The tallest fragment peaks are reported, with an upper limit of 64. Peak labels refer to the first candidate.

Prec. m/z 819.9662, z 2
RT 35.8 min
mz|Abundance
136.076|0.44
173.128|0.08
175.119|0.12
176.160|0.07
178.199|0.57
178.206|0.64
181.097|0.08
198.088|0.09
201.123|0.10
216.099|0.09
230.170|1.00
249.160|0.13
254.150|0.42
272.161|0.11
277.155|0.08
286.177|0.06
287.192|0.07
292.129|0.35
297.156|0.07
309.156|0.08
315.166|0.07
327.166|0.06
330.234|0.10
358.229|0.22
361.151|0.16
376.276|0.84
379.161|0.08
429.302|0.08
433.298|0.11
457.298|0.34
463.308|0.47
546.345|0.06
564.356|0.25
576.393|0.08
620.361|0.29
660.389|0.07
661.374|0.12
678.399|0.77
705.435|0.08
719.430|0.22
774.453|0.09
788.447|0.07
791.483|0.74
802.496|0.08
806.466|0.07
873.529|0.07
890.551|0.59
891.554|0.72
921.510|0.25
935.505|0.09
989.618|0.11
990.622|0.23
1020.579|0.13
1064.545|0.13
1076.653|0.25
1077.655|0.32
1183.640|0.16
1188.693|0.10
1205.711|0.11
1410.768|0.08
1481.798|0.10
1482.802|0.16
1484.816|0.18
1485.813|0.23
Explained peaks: 376.28 (y1 +K(+229.16)), 463.31 (y2 +S), 564.36 (y3 +T), 678.40 (y4 +N), 791.48 (y5 +I), 890.55 (y6 +V), 989.62 (y7 +V), 1076.65 (y8 +S), 272.16 (b3 +ASI), 546.35 (y3-18), 660.39 (y4-18), 661.37 (y4-17), 774.45 (y5-17), 873.53 (y6-17), 254.15 (b3-18), 286.18 (int. SVV), 297.16 (int. QSV-18), 315.17 (int. QSV), 361.15 (int. YQS-18), 379.16 (int. YQS), 136.08 (Y immonium), 230.17 (tag ion), 1077.66 (y8+i)
Top hit: ASIYQSVVINTSK(+229.16)
Estimated confidence: 0.99
Modifications: a TMT 6/10/11-plex tag on K13
Molecular formula: C70[13C]4H124N17[15N]O23
Calculated mass: 1637.9191 Da
Precursor error: -0.8 ppm
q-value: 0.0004
Protein: Flavin-containing monooxygenase 5 (Fmo5, P97872)
Order not shown by the fragments: A1-I3, Y4-Q5

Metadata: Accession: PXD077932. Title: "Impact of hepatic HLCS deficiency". Source species: Mus musculus. Experimental condition: run type: fraction series; material: liver; genotype: Hlcs floxed; time: 24 h fasted; tmt mix: eGFP-injected control and iCre-injected Hlcs liver knockout; fraction: 1. Peptides were generated by digestion with trypsin. Fragmentation: HCD; instrument: Orbitrap Fusion Lumos.